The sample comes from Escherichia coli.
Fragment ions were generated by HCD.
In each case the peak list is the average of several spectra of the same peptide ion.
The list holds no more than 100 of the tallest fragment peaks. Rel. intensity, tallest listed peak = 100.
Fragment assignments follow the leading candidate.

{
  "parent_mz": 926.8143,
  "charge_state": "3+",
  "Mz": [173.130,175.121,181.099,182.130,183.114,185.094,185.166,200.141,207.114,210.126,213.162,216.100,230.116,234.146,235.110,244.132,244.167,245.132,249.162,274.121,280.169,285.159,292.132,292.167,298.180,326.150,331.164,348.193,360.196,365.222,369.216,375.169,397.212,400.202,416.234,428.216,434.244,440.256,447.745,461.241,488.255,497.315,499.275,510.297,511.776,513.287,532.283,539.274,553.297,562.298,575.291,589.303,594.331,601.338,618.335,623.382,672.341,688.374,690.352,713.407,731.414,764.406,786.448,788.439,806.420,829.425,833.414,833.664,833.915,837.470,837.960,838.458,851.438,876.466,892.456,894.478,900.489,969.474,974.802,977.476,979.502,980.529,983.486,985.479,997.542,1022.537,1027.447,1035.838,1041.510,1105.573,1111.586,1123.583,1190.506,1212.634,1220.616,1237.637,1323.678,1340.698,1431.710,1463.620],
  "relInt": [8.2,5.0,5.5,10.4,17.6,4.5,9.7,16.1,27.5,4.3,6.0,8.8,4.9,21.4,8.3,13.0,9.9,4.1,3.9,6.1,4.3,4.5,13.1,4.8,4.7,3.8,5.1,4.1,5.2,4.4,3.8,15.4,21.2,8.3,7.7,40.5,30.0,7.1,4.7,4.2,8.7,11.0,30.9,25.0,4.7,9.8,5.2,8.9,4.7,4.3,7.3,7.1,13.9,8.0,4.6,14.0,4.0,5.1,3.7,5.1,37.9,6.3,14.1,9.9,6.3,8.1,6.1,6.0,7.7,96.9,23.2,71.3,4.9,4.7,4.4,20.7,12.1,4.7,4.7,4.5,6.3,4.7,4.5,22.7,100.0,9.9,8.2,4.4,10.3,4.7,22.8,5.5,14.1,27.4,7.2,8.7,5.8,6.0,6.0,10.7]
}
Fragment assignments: 234.146 = y2 | 397.212 = y3 | 510.297 = y4 | 623.382 = y5 | 786.448 = y6 | 900.489 = y7 | 997.542 = y8 | 499.275 = y8++ | 1111.586 = y9 | 1212.634 = y10 | 1340.698 = y11 | 1323.678 = y11-NH3 | 892.456 = y15-NH3++ | 280.169 = int. PSL-H2O | 298.180 = int. PSL | 326.150 = int. NPN | 369.216 = int. APSL | 375.169 = int. PNY | 434.244 = int. AYKA | 461.241 = int. PSLY | 488.255 = int. PNYI | 589.303 = int. PSLYQ | 601.338 = int. PNYIL | 690.352 = int. PSLYQT | 764.406 = int. PNYILY
Candidates, best first:
1. M[+15.9949]GIARAYKAPSLYQTNPNYILYSK	0.90
Mods: oxidation on M1
Chemical formula: C127H196N32O36S
Protein: Ferrienterobactin receptor (fepA, P05825)
Location: 482-505
Species: Escherichia coli